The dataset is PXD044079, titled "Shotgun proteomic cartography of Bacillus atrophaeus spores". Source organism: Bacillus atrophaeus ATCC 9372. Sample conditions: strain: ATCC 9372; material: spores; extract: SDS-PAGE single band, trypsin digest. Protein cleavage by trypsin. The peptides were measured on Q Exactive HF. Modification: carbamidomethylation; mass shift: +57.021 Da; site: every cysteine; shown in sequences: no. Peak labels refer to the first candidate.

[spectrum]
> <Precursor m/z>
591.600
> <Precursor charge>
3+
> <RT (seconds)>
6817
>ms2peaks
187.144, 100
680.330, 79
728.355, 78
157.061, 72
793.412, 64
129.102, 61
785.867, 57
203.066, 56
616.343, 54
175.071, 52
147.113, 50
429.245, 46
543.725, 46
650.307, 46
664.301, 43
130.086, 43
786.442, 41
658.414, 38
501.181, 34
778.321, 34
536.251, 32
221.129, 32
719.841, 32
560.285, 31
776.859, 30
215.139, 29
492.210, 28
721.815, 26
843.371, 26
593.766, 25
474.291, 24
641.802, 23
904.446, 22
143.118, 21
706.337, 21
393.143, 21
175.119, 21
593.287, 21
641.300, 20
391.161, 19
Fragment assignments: 147.113 [y1], 429.245 [y4], 560.285 [y5], 593.766 [y10²⁺], 650.307 [y11²⁺], 728.355 [y13²⁺], 785.867 [y14²⁺], 843.371 [y15²⁺], 203.066 [b2], 129.102 [y1-H2O], 130.086 [y1-NH3], 641.300 [y11-H2O²⁺], 719.841 [y13-NH3²⁺], 776.859 [y14-H2O²⁺], 175.071 [a2], 641.802 [y11-H2O²⁺ isotope]
Leading candidate: SDDGVLDFNIVMPNAK, carrying a calcium ion in place of two protons (+37.947 Da) at an undetermined site (prob. 0.90)
Protein: Organic hydroperoxide resistance reductase B (BATR1942_04270, A0ABM5LV27) | Position in protein: 21-36 | Organism: Bacillus atrophaeus